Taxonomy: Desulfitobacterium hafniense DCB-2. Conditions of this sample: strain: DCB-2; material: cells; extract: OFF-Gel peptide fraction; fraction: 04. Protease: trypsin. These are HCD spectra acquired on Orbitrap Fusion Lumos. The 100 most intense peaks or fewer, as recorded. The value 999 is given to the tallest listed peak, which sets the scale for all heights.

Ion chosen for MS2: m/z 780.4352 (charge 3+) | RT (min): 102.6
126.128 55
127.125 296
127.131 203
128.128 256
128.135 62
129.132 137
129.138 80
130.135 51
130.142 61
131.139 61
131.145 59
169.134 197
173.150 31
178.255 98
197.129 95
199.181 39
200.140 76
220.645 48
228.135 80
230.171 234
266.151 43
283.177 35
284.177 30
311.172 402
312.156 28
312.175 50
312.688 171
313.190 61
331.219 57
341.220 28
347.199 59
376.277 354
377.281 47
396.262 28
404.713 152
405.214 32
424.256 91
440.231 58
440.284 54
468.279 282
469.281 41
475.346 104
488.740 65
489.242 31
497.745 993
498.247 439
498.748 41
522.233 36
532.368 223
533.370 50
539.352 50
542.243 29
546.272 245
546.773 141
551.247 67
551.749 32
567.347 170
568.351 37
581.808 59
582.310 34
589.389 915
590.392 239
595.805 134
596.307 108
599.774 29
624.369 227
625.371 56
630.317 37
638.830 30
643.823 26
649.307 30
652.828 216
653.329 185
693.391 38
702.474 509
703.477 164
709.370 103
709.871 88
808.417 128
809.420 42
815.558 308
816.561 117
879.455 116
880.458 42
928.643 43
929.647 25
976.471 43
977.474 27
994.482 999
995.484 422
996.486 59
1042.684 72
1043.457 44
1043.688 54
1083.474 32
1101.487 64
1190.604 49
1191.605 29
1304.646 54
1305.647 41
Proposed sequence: no confident match
Observed mass: 2338.284 Da